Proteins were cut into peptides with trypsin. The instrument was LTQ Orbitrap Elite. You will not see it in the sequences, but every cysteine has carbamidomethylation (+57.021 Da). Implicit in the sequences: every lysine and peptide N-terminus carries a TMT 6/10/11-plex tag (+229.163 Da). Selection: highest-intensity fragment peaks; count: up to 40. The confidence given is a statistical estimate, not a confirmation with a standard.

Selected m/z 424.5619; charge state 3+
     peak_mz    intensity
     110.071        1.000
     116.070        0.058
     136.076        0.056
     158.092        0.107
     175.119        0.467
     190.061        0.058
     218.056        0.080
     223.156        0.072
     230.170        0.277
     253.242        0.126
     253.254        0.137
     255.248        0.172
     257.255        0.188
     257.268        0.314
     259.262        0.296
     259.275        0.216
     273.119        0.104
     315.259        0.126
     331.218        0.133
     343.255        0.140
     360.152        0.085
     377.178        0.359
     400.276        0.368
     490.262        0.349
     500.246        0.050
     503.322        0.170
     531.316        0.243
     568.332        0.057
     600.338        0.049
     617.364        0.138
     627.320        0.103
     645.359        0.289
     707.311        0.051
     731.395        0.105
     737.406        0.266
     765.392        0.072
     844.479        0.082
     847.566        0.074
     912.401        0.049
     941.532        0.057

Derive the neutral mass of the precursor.
The neutral mass is 1270.664 Da, from (m/z − 1.00728) × 3.

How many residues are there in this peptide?
Its length is 9 residues.

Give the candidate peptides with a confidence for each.
LGMNHLSDR
Chance of being right: 99%

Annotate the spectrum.
175.119 = y1, 377.178 = y3, 490.262 = y4, 627.320 = y5, 343.255 = b1, 400.276 = b2, 531.316 = b3, 645.359 = b4, 158.092 = y1-NH3, 273.119 = y2-NH3, 360.152 = y3-NH3, 912.401 = y8-NH3, 765.392 = b5-NH3, 315.259 = a1, 503.322 = a3, 617.364 = a4, 110.071 = immonium H, 230.170 = tag ion

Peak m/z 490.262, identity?
Identity of m/z 490.262: y4 - the last 4 residues (LSDR), charge 1+.

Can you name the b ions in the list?
b1, b2, b3 and b4.

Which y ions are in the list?
y1, y3, y4 and y5.

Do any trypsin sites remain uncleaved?
None present.